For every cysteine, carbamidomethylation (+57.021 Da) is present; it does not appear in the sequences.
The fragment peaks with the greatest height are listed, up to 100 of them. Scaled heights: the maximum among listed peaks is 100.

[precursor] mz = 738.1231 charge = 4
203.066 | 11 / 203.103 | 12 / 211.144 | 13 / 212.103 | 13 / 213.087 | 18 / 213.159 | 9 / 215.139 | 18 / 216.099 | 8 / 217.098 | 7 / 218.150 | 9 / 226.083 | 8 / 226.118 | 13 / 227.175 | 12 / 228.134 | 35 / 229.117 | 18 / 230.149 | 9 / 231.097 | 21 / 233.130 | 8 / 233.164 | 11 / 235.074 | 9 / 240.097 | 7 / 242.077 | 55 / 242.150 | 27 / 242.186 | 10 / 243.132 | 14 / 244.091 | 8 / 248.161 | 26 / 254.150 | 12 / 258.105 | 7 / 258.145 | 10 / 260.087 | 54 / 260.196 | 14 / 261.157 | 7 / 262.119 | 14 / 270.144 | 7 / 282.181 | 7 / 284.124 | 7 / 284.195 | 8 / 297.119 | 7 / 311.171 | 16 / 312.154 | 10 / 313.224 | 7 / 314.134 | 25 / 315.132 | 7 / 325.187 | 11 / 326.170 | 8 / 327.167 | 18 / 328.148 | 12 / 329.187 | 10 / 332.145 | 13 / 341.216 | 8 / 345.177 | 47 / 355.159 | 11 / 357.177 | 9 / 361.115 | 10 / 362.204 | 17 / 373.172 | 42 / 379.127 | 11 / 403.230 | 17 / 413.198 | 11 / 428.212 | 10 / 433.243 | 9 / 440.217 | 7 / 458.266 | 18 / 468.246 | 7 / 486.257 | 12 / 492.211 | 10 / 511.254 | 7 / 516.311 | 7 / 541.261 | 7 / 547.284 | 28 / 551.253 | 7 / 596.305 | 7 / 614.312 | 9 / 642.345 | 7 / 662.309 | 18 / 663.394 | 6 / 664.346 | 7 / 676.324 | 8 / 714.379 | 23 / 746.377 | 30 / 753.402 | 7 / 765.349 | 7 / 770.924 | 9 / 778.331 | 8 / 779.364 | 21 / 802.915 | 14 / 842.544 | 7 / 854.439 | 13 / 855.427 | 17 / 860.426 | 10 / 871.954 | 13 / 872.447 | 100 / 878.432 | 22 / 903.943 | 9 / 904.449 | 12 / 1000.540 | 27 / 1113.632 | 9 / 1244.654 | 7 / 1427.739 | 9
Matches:
- GSDILGAVTETVSDIGSSM[+15.9949]IKPIDNANTK, probability 0.99
Mods: oxidation on M19
Calculated mass: 2948.4648 Da
Bond coverage: 16 of 28
Observed mass: 2948.463 Da
Fragment ions:
mz,ion
203.066,internal-SD
203.103,internal-TE-CO
211.144,internal-PI
213.087,internal-TE-H2O
216.099,internal-NT
227.175,internal-IL
228.134,internal-GAV
229.117,internal-DI
230.149,y2-H2O
231.097,internal-TE
235.074,internal-SM[+15.9949]
242.077,b3-H2O
242.150,internal-LGA
242.186,internal-IK
248.161,y2
258.145,internal-IGS
260.087,b3
284.195,internal-ILG
314.134,internal-TET-H2O
326.170,internal-PID
332.145,internal-TET
341.216,internal-LGAV
345.177,y3-NH3
355.159,b4-H2O
362.204,y3
373.172,b4
379.127,internal-GSSM[+15.9949]
428.212,y8-NH3++
433.243,y4
440.217,internal-PIDN
468.246,b5-H2O
486.257,b5
511.254,internal-PIDNA
547.284,y5
596.305,b7-H2O
614.312,b7
662.309,y6
714.379,y14-CH4SO++
746.377,y14++
770.924,y15-CH4SO++
802.915,y15++
854.439,y8-H2O
855.427,y8-NH3
860.426,y16++
871.954,y17-CH4SO++
872.447,y8
903.943,y17++
904.449,y17++ isotope
1000.540,y9
1113.632,y10

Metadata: Proteins were cut into peptides with trypsin. MS/MS fragmentation: HCD.